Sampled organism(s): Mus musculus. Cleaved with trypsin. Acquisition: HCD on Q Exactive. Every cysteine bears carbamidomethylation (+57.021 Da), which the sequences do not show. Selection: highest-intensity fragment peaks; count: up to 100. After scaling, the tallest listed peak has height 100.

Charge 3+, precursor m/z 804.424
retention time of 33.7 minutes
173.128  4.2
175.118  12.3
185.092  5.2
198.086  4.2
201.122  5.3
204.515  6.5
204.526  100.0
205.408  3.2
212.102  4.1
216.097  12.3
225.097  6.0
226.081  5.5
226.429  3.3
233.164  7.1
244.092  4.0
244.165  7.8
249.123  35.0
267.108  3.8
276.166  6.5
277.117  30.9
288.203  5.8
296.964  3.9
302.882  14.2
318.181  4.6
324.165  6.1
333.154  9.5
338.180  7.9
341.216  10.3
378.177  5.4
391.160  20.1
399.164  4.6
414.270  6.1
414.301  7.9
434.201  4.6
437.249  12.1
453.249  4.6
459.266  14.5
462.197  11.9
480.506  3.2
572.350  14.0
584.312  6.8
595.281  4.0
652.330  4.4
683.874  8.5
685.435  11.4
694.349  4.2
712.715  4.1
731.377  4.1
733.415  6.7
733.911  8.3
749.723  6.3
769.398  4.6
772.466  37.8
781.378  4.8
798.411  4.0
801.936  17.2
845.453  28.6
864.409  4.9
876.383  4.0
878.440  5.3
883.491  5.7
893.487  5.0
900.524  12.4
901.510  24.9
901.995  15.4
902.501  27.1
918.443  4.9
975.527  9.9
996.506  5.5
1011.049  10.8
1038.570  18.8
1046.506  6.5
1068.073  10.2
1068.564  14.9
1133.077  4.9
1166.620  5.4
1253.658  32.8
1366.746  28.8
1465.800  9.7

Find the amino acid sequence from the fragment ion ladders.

Precursor record: m/z 804.424 | charge 3+ | neutral mass 2410.250 Da.

The y ladder begins at 19.018 (water plus a proton) and is read from the C-terminus:
y1 175.118: +156.100 = R
y2 288.203: +113.085 = L/I
y4 459.266: +171.063 = perhaps G + N (order unknown)
y5 572.350: +113.084 = L/I
y6 685.435: +113.085 = L/I
y7 772.466: +87.031 = S
y8 901.510: +129.044 = maybe E
y9 1038.570: +137.060 = H
y10 1166.620: +128.050 = Q
y11 1253.658: +87.038 = S
y12 1366.746: +113.088 = L/I
y13 1465.800: +99.054 = V
Delta (MH+ - last y): 945.46 = unidentified residues

b series | from N-terminus | start H+ (1.007):
b2 277.117: +276.110 = perhaps E + F (order unknown)
b3 391.160: +114.043 = N
b4 462.197: +71.037 = A

Across the two ladders, b 462.197 to the complement of y 1465.800: 484.27 = unidentified residues

Together the steps give {276.110}NA{484.27}VLSQH{129.044}SLL{171.063}LR, with each open stretch written as its mass. Read L as L or I.

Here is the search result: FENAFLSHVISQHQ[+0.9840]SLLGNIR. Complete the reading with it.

Gap 276.110 -> FE (276.111)
Gap 484.27 -> FLSH (484.243)
Gap 129.044 -> Q[+0.9840] (129.043)
Gap 171.063 -> GN (171.064)
Its calculated mass is 2410.239 Da, and the precursor gives 2410.250.

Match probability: 90%
Fragment annotation:
173.128: LS-CO internal
175.118: y1
198.086: SQ-H2O internal
201.122: LS internal
216.097: SQ internal
225.097: SH internal
226.081: EN-H2O internal
244.092: EN internal
249.123: a2
267.108: HQ[+0.9840] internal
277.117: b2
288.203: y2
324.165: SHV internal
333.154: NAF internal
338.180: LSH internal
391.160: b3
434.201: a4
437.249: LSHV internal
459.266: y4
462.197: b4
572.350: y5
683.874: y12 2+
685.435: y6
772.466: y7
798.411: prec-H2O 3+
801.936: y14 2+
845.453: y15 2+
883.491: y8-H2O
893.487: y16-NH3 2+
901.510: y8
901.995: y16 2+
902.501: y16 2+ isotope
975.527: y17 2+
996.506: b18-H2O 2+
1011.049: y18 2+
1038.570: y9
1068.073: y19 2+
1166.620: y10
1253.658: y11
1366.746: y12
1465.800: y13